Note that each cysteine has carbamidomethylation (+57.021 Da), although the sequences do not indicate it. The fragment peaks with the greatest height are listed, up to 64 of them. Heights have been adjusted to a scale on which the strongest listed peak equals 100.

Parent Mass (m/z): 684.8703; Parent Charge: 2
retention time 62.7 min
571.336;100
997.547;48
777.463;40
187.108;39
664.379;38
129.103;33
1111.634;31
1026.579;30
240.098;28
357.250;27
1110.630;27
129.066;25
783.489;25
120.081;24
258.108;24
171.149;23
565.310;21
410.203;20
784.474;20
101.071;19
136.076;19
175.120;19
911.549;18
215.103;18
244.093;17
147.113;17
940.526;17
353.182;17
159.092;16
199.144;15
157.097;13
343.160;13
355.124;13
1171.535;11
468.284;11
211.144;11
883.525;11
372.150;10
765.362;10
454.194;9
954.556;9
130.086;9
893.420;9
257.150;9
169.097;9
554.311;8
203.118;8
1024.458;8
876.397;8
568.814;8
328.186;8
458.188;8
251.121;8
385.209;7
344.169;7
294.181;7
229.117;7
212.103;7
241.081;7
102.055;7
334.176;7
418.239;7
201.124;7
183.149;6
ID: DVQDQVIPIWR, 95%
PTMs: none; Molecular formula: C62H97N17O18; Monoisotopic mass: 1367.7197 Da; Precursor mass error: +4.6 ppm; Cleavages seen: 6 of 10; Source protein: Vesicular acetylcholine transporter (VAChT, O17444); Protein positions: 248-258; Precursor neutral mass: 1367.726 Da; Residues whose order the peaks leave open: D1-V2, V6-I7, P8-W10
What each peak is:
175.120: y1
571.336: y4
783.489: y6
911.549: y7
1026.579: y8
215.103: b2
343.160: b3
458.188: b4
344.169: y2-NH3
554.311: y4-NH3
568.814: y9-H2O++
187.108: a2
372.150: internal-QDQ
101.071: imm Q
159.092: imm W
Likely interfering peptide: EQLGYIVFSGVR [z=2] - b2 258.108, y4 418.239, y5 565.310, y6 664.379, y7 777.463, y8 940.526, y9 997.547, y10 1110.630

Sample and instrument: Material from Drosophila melanogaster was analysed. The sample: material: flight muscle. The protein sample was treated with trypsin for digestion. Mass spectrometer: Q Exactive HF. Fragmentation method: HCD.